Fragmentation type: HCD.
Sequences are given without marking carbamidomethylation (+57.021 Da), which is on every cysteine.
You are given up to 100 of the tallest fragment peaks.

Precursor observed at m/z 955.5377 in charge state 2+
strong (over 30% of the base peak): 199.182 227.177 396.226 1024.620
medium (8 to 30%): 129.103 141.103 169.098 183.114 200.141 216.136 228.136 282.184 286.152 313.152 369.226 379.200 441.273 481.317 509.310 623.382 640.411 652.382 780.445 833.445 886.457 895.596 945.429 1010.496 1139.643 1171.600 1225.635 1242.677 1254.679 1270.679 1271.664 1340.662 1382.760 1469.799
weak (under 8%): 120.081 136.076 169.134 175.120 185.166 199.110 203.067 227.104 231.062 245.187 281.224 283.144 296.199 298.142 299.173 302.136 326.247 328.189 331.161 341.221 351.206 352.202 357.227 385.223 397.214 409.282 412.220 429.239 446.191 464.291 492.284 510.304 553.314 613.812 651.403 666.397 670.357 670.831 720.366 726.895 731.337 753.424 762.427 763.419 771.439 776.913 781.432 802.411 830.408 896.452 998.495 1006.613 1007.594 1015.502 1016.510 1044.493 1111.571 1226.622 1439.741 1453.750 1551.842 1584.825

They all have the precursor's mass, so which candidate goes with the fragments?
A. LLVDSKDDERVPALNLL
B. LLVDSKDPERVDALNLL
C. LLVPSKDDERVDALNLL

(A)

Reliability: secure, 99%
Ions assigned: {"199.182": "a2", "227.177": "b2", "245.187": "y2", "282.184": "internal PAL", "299.173": "internal ALN", "302.136": "internal VDS", "313.152": "internal DSK-H2O", "326.247": "b3", "328.189": "internal LVD", "331.161": "internal DSK", "341.221": "y3-H2O", "385.223": "internal ERV", "396.226": "internal PALN", "441.273": "b4", "446.191": "internal DSKD", "509.310": "internal PALNL", "510.304": "b5-H2O", "623.382": "y6-NH3", "640.411": "y6", "726.895": "y13-NH3++", "753.424": "b7-H2O", "771.439": "b7", "833.445": "b15++", "886.457": "b8", "1006.613": "y9-H2O", "1007.594": "y9-NH3", "1015.502": "b9", "1016.510": "b9 13C", "1024.620": "y9", "1139.643": "y10", "1171.600": "b10", "1242.677": "a11", "1254.679": "y11", "1270.679": "b11", "1382.760": "y12", "1469.799": "y13", "1551.842": "b14", "1584.825": "y14"}